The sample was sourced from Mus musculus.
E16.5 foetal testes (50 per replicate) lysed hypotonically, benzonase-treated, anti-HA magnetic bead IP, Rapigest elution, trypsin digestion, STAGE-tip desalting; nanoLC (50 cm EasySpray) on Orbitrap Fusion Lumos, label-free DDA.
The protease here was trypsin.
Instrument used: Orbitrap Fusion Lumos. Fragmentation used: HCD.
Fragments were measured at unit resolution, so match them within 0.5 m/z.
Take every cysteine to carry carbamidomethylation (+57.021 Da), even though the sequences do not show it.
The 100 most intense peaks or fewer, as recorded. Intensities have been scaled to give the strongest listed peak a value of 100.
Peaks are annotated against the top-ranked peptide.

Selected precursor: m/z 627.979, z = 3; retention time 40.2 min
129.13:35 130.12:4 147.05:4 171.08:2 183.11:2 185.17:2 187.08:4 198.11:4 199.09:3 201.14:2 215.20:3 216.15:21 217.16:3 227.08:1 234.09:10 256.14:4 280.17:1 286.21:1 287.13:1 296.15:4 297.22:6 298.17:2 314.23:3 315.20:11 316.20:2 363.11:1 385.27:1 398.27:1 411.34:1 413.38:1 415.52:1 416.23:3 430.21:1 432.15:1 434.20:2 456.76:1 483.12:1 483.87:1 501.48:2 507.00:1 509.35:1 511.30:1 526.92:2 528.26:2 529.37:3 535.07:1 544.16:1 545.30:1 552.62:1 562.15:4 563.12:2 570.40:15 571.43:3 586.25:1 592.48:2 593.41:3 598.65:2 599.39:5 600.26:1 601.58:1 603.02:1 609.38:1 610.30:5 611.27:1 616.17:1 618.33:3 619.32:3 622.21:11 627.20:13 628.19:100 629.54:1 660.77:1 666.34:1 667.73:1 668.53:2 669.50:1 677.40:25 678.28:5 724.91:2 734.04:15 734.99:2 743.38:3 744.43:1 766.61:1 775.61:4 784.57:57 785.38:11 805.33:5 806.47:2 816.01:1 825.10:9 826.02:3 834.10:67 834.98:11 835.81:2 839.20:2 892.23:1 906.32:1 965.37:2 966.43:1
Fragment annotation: 147.05: y1; 234.09: y2; 363.11: y3; 434.20: y4; 562.15: y5; 805.33: y7; 965.37: y8; 570.40: y10²⁺; 734.04: y13²⁺; 784.57: y14²⁺; 834.10: y15²⁺; 216.15: b2; 315.20: b3; 529.37: b5; 743.38: b7; 129.13: y1-H2O; 198.11: b2-H2O; 297.22: b3-H2O; 610.30: b6-H2O; 287.13: a3; 677.40: y6 or y12²⁺; 825.10: b15²⁺ or y15-H2O²⁺; 622.21: precursor-H2O³⁺; 563.12: y5 iso1; 611.27: b6-H2O iso1; 744.43: b7 iso1; 806.47: y7 iso1; 966.43: y8 iso1
Putative peptide: SKVTLVDSSCKDQAESK
Probability correct: 99%
Modified residues: only the fixed ones
Calculated monoisotopic mass: 1880.9150 Da
Intensity explained: 55%
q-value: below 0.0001
Protein: Melanoma-associated antigen B4 (Mageb4, A2A9R3)
Order taken from the database: S1-K2, V6-D7, K11-D12